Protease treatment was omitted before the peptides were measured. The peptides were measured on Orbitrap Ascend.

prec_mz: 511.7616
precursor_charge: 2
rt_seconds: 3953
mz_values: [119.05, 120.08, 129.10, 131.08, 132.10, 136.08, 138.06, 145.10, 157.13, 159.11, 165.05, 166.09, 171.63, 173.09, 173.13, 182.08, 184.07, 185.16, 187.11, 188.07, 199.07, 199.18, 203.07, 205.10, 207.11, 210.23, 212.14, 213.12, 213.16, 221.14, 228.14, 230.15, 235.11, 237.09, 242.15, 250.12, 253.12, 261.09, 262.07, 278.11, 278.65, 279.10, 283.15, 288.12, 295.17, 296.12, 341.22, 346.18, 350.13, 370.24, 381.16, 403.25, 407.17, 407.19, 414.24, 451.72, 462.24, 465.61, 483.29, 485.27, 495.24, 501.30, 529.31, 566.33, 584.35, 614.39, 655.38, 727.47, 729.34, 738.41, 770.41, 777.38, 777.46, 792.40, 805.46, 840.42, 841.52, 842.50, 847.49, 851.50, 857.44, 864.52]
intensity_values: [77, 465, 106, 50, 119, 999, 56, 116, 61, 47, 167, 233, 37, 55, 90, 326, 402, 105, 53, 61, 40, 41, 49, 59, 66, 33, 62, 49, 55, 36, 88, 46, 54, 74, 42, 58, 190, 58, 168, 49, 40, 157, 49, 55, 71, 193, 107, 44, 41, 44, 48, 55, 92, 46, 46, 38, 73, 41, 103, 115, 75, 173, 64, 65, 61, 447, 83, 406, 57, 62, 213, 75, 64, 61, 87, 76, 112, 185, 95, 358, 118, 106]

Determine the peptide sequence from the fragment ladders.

The neutral mass calculated from the precursor m/z 511.7616 and charge 2+ is 1021.509 Da.

From a start of one proton (1.007), the b ions read from the N-terminal end:
b 370.24: +369.23 = residues left unassigned
b 485.27: +115.03 = D
b 584.35: +99.08 = V
b 655.38: +71.03 = A
b 770.41: +115.03 = D
b 857.44: +87.03 = S
MH+ - H2O - last b ion: 147.07 = F

From these steps alone: [gap 369.23]DVADSF.

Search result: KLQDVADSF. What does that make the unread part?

369.23 Da is KLQ, whose residues add up to 369.238.
Whole peptide: calculated 1021.508 Da, measured 1021.509.

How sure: 0.99
What each peak is:
y1 166.09
y2 253.12
b3 370.24
b4 485.27
b5 584.35
b6 655.38
b7 770.41
b8 857.44
y2-18 235.11
y3-18 350.13
b5-18 566.33
b8-17 840.42
F immonium 120.08
Another precursor seems to contribute: GTTKIIINY, charge 2, m/z 511.80; its peaks: y1 182.08, y2 296.12, b5 501.30, b6 614.39, b7 727.47, b8 841.52, y7 864.52